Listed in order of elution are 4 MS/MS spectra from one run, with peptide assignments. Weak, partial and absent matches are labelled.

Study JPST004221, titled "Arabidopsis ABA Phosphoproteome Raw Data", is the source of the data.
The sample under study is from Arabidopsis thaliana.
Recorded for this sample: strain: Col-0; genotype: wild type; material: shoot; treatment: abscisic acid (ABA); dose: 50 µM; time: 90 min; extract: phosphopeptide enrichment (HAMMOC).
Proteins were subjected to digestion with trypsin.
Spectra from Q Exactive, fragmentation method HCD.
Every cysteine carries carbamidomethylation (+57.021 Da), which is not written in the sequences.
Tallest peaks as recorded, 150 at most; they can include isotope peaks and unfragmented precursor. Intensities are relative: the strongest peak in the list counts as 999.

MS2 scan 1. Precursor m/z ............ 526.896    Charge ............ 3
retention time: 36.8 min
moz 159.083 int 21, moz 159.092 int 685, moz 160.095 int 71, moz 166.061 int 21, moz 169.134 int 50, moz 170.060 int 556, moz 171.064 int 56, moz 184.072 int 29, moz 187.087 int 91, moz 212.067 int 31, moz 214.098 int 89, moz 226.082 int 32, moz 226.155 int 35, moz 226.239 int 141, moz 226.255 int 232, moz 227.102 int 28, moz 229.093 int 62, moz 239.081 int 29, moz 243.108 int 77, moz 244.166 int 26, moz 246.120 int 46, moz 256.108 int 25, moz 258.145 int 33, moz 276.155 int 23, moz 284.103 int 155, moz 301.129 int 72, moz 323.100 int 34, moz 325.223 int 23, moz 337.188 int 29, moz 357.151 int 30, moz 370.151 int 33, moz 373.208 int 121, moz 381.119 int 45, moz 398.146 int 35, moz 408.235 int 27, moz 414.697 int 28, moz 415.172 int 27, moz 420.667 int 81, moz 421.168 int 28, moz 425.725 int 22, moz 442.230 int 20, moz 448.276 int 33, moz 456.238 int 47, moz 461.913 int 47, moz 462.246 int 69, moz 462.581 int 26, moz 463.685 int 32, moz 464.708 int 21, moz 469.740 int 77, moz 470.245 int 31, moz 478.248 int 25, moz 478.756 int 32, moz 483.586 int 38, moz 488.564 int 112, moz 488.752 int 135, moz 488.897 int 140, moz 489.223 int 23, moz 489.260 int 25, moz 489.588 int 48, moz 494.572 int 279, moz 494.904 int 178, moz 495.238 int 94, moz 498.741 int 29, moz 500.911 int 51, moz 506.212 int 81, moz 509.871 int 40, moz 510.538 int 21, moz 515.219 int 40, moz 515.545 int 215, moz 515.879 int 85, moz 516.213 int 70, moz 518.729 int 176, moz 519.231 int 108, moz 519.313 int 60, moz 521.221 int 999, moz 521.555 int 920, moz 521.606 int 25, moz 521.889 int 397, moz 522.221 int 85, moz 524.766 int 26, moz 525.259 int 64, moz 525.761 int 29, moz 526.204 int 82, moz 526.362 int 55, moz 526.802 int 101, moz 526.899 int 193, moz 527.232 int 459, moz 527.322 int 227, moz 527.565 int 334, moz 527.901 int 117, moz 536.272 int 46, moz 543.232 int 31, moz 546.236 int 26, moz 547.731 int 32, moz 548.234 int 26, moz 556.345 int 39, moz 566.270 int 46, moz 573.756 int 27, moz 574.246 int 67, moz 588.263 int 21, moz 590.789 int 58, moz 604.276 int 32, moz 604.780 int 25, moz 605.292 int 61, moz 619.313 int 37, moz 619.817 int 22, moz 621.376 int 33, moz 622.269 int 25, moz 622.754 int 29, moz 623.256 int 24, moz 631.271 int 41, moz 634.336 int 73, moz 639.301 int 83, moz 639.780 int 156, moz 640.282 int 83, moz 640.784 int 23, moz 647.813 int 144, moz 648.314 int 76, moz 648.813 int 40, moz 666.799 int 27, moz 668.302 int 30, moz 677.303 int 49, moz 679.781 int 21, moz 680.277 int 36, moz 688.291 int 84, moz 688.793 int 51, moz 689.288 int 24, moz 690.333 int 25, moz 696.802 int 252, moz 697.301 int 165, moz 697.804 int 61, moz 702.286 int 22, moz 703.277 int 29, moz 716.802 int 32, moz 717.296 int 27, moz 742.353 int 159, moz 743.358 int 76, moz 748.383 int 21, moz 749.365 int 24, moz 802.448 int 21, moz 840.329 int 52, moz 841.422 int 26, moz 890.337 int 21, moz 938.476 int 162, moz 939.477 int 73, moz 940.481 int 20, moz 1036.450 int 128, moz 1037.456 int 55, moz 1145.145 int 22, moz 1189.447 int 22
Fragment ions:
521.221: parent-NH3³⁺
521.555: parent-NH3³⁺ iso1
159.092: immonium W
521.889: parent-NH3³⁺ iso2
696.802: y11²⁺
526.899: parent³⁺
518.729: y8²⁺
697.301: y11²⁺ iso1
938.476: y8-H3PO4
742.353: y6-H3PO4
639.780: y10²⁺
284.103: b2-NH3
647.813: y11-H3PO4²⁺
1036.450: y8
373.208: y3
519.231: y8²⁺ iso1
522.221: parent-NH3³⁺ iso3
688.291: y11-NH3²⁺
640.282: y10²⁺ iso1
420.667: y6²⁺
243.108: internal-NQ
469.740: y8-H3PO4²⁺
648.314: y11-H3PO4²⁺ iso1
743.358: y6-H3PO4 iso1
939.477: y8-H3PO4 iso1
301.129: b2
160.095: immonium W iso1
462.246: internal-QPVH
574.246: y9-NH3²⁺
229.093: internal-NN
697.804: y11²⁺ iso2
605.292: y5-H3PO4
590.789: y10-H3PO4²⁺
1037.456: y8 iso1
840.329: y6
688.793: y11-NH3²⁺ iso1
536.272: y4
631.271: y10-NH3²⁺
648.813: y11-H3PO4²⁺ iso2
398.146: b3-NH3
258.145: y2-H2O
543.232: b4
470.245: y8-H3PO4²⁺ iso1
357.151: internal-NNQ
703.277: y5
227.102: internal-PE
421.168: y6²⁺ iso1
573.756: y9-H2O²⁺
415.172: b3
841.422: y7-H3PO4
622.269: b5-H2O
640.784: y10²⁺ iso2
276.155: y2
1189.447: b9-NH3
940.481: y8-H3PO4 iso2
Best candidate: WNNQPVHS(ph)YPEK
Match confidence: 0.99
Order taken from the database: P5-V6, E11-K12

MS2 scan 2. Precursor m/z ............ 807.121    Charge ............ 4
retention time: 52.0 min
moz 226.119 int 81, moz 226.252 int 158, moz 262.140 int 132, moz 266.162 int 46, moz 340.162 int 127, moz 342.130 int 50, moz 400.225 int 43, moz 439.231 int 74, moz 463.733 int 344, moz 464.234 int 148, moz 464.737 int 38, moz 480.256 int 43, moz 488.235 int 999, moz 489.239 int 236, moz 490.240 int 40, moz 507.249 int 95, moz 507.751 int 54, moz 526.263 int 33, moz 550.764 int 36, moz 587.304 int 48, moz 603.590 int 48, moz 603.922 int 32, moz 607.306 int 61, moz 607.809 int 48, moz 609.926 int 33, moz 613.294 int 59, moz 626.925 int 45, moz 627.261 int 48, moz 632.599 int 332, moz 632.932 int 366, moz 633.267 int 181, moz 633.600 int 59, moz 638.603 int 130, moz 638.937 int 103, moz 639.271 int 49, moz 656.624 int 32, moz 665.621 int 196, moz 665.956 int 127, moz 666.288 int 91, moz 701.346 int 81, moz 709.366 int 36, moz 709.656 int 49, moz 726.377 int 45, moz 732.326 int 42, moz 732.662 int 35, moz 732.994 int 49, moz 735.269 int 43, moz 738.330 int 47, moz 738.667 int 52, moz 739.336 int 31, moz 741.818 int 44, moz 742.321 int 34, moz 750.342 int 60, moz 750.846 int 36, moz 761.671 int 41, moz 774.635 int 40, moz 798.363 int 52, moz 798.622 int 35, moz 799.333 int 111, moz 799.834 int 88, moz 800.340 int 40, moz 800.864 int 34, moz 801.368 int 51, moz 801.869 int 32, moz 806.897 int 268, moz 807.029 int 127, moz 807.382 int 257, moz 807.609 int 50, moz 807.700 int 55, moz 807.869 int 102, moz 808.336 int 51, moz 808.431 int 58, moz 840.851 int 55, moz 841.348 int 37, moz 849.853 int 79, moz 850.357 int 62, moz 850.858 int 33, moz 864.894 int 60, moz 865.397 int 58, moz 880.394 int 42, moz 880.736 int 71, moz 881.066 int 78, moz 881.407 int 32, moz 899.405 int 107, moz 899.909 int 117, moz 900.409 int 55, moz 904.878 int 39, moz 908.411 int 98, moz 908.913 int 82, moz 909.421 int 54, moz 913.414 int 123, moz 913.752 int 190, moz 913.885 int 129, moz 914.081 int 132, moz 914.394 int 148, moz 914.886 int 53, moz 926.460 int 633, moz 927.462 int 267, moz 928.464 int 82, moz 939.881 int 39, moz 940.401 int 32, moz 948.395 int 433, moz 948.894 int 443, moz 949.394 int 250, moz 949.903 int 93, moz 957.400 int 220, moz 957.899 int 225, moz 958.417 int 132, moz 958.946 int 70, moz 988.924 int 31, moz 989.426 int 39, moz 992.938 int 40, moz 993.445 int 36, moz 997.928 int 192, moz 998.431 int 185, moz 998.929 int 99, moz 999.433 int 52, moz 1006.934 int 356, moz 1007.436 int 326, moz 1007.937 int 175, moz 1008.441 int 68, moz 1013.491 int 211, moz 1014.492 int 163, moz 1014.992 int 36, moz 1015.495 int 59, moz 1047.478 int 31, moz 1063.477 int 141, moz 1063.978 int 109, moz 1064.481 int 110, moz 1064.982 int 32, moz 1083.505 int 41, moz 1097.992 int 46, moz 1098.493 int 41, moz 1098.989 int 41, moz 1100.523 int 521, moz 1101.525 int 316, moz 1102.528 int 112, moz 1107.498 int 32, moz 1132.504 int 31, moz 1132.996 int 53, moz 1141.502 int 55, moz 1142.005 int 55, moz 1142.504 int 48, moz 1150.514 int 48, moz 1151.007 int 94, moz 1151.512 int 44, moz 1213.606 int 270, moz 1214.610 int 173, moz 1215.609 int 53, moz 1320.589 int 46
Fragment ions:
488.235: y4
926.460: y8
1100.523: y10
948.894: b16-H2O²⁺ iso1
948.395: b16-H2O²⁺
1006.934: b17²⁺
463.733: y8²⁺
1007.436: b17²⁺ iso1
1101.525: y10 iso1
1213.606: y11
927.462: y8 iso1
949.394: b16-H2O²⁺ iso2
489.239: y4 iso1
957.899: b16²⁺ iso1
957.400: b16²⁺
1013.491: y9
997.928: b17-H2O²⁺
913.752: b24³⁺ iso1
998.431: b17-H2O²⁺ iso1
1007.937: b17²⁺ iso2
1214.610: y11 iso1
1014.492: y9 iso1
464.234: y8²⁺ iso1
914.394: b15²⁺ iso1
1063.477: b18²⁺
914.081: b24³⁺ iso2
262.140: y2
638.603: b16³⁺
913.885: b15²⁺
340.162: internal-PQN
913.414: b24³⁺
1102.528: y10 iso2
799.333: b13²⁺
1064.481: b18²⁺ iso2
1063.978: b18²⁺ iso1
638.937: b16³⁺ iso1
998.929: b17-H2O²⁺ iso2
908.411: b16-H3PO4²⁺
507.249: y9²⁺
1151.007: b20²⁺ iso1
949.903: b16-H2O²⁺ iso3
799.834: b13²⁺ iso1
908.913: b16-H3PO4²⁺ iso1
928.464: y8 iso2
226.119: internal-PQ
701.346: y6
849.853: b14²⁺
881.066: b23³⁺ iso2
439.231: internal-PQNV
880.736: b23³⁺ iso1
1008.441: b17²⁺ iso3
850.357: b14²⁺ iso1
607.306: y11²⁺
864.894: b15-H3PO4²⁺
750.342: b13-H3PO4²⁺
1015.495: y9 iso2
865.397: b15-H3PO4²⁺ iso1
840.851: b14-H2O²⁺
1142.005: b20-H2O²⁺ iso1
1141.502: b20-H2O²⁺
909.421: b16-H3PO4²⁺ iso2
507.751: y9²⁺ iso1
1215.609: y11 iso2
738.667: b19³⁺ iso1
999.433: b17-H2O²⁺ iso3
801.368: b14-H3PO4²⁺ iso1
342.130: internal-PED
639.271: b16³⁺ iso2
1150.514: b20²⁺
1142.504: b20-H2O²⁺ iso2
587.304: y5
607.809: y11²⁺ iso1
738.330: b19³⁺
1097.992: b19-H2O²⁺
266.162: b2
741.818: b12²⁺
1151.512: b20²⁺ iso2
480.256: b4
880.394: b23³⁺
1098.989: b19-H2O²⁺ iso2
1083.505: y10-NH3
1098.493: b19-H2O²⁺ iso1
800.340: b13²⁺ iso2
490.240: y4 iso2
904.878: b15-H2O²⁺
464.737: y8²⁺ iso2
841.348: b14-H2O²⁺ iso1
550.764: y10²⁺
750.846: b13-H3PO4²⁺ iso1
709.366: b6
742.321: b12²⁺ iso1
800.864: b14-H3PO4²⁺
850.858: b14²⁺ iso2
1064.982: b18²⁺ iso3
881.407: b23³⁺ iso3
801.869: b14-H3PO4²⁺ iso2
Best candidate: KHDVTQKYS(ph)DEADTQSVISSPQNVPEDK
Match confidence: 0.90
Next best: KHDVT(ph)QKYSDEADTQSVISSPQNVPEDK - 0.10
The site of the modification is ambiguous.
Order taken from the database: K1-H2, D3-V4, T5-Q6, K7-A12, P21-Q22, P25-E26, D27-K28

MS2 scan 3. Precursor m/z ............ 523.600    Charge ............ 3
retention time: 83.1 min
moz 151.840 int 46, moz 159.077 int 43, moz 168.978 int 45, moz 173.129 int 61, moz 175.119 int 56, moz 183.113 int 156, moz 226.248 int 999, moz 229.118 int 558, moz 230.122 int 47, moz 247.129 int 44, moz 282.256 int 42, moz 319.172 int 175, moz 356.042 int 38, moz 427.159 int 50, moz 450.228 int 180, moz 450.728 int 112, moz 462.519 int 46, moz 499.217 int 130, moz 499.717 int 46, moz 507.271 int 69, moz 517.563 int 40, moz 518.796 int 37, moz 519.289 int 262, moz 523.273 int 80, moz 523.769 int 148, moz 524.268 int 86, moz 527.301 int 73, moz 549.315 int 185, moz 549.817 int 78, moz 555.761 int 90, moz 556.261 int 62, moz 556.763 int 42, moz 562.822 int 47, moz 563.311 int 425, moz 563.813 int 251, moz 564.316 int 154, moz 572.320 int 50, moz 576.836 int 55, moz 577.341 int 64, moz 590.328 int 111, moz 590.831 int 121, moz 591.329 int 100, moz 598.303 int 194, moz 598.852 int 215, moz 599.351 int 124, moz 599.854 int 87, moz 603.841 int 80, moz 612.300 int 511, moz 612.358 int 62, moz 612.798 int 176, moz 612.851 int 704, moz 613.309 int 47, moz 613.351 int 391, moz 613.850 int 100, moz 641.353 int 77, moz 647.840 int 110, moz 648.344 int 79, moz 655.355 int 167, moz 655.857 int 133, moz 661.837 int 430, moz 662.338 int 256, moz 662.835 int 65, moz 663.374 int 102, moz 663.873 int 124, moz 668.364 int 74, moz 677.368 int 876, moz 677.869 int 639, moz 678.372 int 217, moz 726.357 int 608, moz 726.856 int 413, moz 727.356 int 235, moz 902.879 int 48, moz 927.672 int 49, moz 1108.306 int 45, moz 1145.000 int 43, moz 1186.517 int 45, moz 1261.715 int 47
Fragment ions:
677.368: b12-H3PO4²⁺
612.851: b11-H3PO4²⁺
677.869: b12-H3PO4²⁺ iso1
726.357: b12²⁺
229.118: y2-H2O
612.300: b10²⁺
661.837: b11²⁺
563.311: b10-H3PO4²⁺
726.856: b12²⁺ iso1
613.351: b11-H3PO4²⁺ iso1
662.338: b11²⁺ iso1
563.813: b10-H3PO4²⁺ iso1
727.356: b12²⁺ iso2
678.372: b12-H3PO4²⁺ iso2
450.228: b8-H3PO4²⁺
612.798: b10²⁺ iso1
564.316: b10-H3PO4²⁺ iso2
499.217: b8²⁺
450.728: b8-H3PO4²⁺ iso1
613.850: b11-H3PO4²⁺ iso2
555.761: b9²⁺
662.835: b11²⁺ iso2
577.341: y10²⁺
556.261: b9²⁺ iso1
230.122: y2-H2O iso1
499.717: b8²⁺ iso1
247.129: y2
556.763: b9²⁺ iso2
Best candidate: FT(ph)SGRRPDLLVEV
Match confidence: 0.60
Next best: FTS(ph)GRRPDLLVEV - 0.40
The site of the modification is ambiguous.

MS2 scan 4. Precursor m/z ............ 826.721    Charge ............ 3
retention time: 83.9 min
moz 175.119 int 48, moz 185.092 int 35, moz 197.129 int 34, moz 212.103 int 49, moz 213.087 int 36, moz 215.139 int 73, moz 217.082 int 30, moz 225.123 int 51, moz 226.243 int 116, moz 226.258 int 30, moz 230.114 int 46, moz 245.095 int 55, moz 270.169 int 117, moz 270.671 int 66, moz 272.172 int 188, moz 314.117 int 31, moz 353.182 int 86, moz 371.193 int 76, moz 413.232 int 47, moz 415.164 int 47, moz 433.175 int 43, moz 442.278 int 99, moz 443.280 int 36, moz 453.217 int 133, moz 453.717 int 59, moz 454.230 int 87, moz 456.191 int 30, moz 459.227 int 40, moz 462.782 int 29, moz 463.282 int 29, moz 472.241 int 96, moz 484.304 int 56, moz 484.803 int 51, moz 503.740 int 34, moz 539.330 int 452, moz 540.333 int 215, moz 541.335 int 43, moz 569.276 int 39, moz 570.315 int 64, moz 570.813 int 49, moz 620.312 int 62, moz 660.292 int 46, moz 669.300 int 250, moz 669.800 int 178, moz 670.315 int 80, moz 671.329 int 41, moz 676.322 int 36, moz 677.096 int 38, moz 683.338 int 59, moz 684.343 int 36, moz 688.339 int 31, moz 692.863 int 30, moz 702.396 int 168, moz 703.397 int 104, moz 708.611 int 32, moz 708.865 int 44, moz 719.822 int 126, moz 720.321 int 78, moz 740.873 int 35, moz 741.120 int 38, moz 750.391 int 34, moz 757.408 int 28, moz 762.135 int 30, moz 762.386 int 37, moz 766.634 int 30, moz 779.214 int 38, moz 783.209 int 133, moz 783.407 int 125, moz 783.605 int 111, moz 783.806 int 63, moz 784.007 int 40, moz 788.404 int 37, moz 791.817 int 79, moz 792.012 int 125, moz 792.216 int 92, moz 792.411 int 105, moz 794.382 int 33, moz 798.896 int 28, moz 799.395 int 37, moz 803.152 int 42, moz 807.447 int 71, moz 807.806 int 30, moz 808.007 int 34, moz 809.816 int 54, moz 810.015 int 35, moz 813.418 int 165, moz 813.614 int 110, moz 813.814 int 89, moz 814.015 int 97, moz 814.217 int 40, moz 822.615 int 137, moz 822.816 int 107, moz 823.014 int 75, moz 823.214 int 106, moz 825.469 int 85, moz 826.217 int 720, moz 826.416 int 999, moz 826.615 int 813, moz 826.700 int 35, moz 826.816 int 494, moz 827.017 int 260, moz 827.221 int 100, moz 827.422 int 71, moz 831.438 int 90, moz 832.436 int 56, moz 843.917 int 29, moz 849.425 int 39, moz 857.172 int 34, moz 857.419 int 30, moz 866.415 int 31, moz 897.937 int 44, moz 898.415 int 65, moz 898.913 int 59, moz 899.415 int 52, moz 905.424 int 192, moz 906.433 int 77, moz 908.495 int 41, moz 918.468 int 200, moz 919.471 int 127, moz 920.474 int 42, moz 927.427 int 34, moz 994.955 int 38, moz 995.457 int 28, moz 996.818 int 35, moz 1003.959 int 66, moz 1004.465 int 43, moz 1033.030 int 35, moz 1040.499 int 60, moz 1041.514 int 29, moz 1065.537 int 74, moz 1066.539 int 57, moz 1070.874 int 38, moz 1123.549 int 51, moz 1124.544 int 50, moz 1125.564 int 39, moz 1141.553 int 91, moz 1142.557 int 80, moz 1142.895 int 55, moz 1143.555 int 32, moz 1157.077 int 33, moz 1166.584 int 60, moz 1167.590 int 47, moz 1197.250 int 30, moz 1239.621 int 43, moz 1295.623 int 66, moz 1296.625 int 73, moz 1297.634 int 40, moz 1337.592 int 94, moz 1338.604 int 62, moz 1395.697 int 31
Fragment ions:
669.300: y13²⁺
905.424: y9
272.172: y2
669.800: y13²⁺ iso1
453.217: y9²⁺
719.822: y14²⁺
472.241: b4
1337.592: y13
1141.553: b10
454.230: b4-H2O
353.182: b3-H2O
1142.557: b10 iso1
720.321: y14²⁺ iso1
906.433: y9 iso1
371.193: b3
215.139: a2
807.447: y9-H3PO4
1003.959: y19²⁺
898.415: y17²⁺
620.312: y13-H3PO4²⁺
1338.604: y13 iso1
1040.499: b9
453.717: y9²⁺ iso1
683.338: b6
898.913: y17²⁺ iso1
899.415: y17²⁺ iso2
225.123: b2-H2O
1123.549: b10-H2O
1124.544: b10-H2O iso1
212.103: internal-PGG
175.119: y1
660.292: y13-H2O²⁺
1239.621: y13-H3PO4
1004.465: y19²⁺ iso1
433.175: internal-TPSM(ox)
908.495: y10-H3PO4
459.227: internal-PM(ox)LT
569.276: internal-PNPM(ox)L
849.425: y17-H3PO4²⁺
994.955: y19-H2O²⁺
762.386: b7-H2O
676.322: y6-H2O
684.343: b6 iso1
503.740: y10²⁺
927.427: b8
1143.555: b10 iso2
866.415: y17-CH4SO²⁺
456.191: internal-PNPM(ox)
995.457: y19-H2O²⁺ iso1
Best candidate: EIQTPNPM(ox)LTPSM(ox)TPGGAGLT(ph)PR
Match confidence: 0.90
Order taken from the database: E1-Q3, P5-N6, P7-M8, P11-M13, P15-T21